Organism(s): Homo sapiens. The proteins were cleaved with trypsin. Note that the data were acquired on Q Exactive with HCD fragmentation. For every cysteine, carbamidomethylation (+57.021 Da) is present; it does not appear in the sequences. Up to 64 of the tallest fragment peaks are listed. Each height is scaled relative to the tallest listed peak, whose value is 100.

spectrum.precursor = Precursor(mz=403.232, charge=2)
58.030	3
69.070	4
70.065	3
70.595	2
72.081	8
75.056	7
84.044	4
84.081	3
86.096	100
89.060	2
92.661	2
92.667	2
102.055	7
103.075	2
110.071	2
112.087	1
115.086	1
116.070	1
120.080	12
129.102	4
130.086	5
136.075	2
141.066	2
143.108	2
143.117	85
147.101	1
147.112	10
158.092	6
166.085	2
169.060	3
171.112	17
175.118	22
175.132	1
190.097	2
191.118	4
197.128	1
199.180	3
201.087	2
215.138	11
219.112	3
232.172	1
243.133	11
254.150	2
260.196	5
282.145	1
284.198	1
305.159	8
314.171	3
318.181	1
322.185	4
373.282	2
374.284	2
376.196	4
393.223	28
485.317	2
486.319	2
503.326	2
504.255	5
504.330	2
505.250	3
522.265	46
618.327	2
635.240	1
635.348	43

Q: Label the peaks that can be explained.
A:
- imm E-H2O, 84.044
- imm L/I, 86.096
- imm E, 102.055
- imm R-NH3, 112.087
- imm F, 120.080
- a2, 143.117
- y1-NH3, 158.092
- b2, 171.112
- y1, 175.118
- internal AF-CO, 191.118
- internal EA, 201.087
- internal IE-CO, 215.138
- internal AF, 219.112
- internal IE, 243.133
- b3, 284.198
- y2-NH3, 305.159
- internal IEA, 314.171
- y5++, 318.181
- y2, 322.185
- y3-NH3, 376.196
- y3, 393.223
- y4-H2O, 504.255
- y4, 522.265
- y5-NH3, 618.327
- y5, 635.348

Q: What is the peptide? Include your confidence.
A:
#1 GIIEAFR | 98%

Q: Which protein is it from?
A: Cornulin (CRNN, Q9UBG3), residues 10 to 16.

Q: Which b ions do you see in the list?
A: b2 and b3.